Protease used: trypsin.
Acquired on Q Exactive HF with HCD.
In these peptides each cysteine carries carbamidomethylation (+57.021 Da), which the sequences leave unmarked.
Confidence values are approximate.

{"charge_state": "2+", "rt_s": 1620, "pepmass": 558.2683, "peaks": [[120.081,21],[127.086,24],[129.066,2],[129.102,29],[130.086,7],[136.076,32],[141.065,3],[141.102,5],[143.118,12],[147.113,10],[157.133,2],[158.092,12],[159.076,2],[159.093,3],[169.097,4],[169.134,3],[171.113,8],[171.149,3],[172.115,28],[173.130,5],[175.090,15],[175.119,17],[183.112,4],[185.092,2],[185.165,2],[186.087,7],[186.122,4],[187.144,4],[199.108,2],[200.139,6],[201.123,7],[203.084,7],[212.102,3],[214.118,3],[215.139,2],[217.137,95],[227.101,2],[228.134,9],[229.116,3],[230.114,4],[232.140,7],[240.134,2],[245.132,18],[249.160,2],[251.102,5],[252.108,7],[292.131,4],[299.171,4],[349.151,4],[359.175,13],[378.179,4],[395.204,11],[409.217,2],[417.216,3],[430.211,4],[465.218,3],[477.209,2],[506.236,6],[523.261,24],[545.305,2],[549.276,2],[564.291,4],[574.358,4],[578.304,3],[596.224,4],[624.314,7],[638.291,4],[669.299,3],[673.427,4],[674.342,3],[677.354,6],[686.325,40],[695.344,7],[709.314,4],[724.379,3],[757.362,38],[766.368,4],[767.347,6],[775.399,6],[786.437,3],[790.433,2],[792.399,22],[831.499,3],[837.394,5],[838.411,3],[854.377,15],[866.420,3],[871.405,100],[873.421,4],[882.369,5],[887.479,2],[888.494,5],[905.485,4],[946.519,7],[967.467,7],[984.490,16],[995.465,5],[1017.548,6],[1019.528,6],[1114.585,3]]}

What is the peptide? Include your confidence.
1. MLNAYQYGR - high, 99%

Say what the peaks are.
136.08,imm Y
158.09,y1-NH3
175.12,y1
186.09,NA internal
200.14,LN-CO internal
217.14,a2
228.13,LN internal
232.14,y2
245.13,b2
292.13,YQ internal
299.17,LNA internal
349.15,NAY internal
359.18,b3
378.18,y3-NH3
395.20,y3
430.21,b4
477.21,NAYQ internal
506.24,y4-NH3
523.26,y4
669.30,y5-NH3
686.33,y5
757.36,y6
854.38,y7-NH3
871.41,y7
967.47,y8-NH3
984.49,y8

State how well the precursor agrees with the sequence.
Calculation gives m/z 558.2688, hence an error of -0.8 ppm.

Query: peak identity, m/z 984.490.
m/z 984.490 = y8; the last 8 residues (LNAYQYGR), charge 1+.

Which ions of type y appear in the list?
y1, y2, y3, y4, y5, y6, y7 and y8.